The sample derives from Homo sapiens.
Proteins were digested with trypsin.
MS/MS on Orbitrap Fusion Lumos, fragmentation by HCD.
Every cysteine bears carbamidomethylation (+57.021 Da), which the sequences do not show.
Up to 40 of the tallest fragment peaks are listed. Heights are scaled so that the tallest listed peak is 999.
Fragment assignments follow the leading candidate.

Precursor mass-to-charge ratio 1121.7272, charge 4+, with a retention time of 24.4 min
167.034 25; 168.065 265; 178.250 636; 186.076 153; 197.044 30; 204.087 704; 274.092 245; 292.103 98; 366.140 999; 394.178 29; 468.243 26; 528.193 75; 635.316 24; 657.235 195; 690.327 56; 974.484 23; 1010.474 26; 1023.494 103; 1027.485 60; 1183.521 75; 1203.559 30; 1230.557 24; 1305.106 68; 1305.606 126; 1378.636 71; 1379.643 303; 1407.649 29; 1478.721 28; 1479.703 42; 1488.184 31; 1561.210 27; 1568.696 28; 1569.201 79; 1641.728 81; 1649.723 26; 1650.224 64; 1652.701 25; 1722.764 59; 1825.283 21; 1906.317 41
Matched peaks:
y3+: 394.18
y5+: 635.32
y9+: 1023.49
y10+: 1183.52
y12+: 1379.64
y12++: 690.33
y13+: 1478.72
b9+: 1027.49
b9-NH3+: 1010.47
HexNAc-2H2O oxonium: 168.07
HexNAc-H2O oxonium: 186.08
HexNAc oxonium: 204.09
NeuAc-H2O oxonium: 274.09
NeuAc oxonium: 292.10
HexHexNAc oxonium: 366.14
Hex2HexNAc oxonium: 528.19
HexHexNAcNeuAc oxonium: 657.24
Y0++: 1203.56
Y1++: 1305.11
Y4++: 1568.70
Y5++: 1649.72
int(PQLE): 468.24
Y1++ isotope: 1305.61
Y4++ isotope: 1569.20
Y5++ isotope: 1650.22
Candidate peptides:
#1 N(HexNAc4Hex6NeuAc1)VSCPQLEVPVCPSGFQLSCK at M+2	0.90
Mods: an N-glycan of composition HexNAc4Hex6NeuAc1 on N1; Calculated mass: 4480.8476 Da; Intensity explained: 77%; Source protein: von Willebrand factor (VWF, P04275); Observed mass: 4482.880 Da (M+2 peak); Residues whose order the peaks leave open: N1-E8, P10-V11, P13-F16, Q17-L18, S19-K21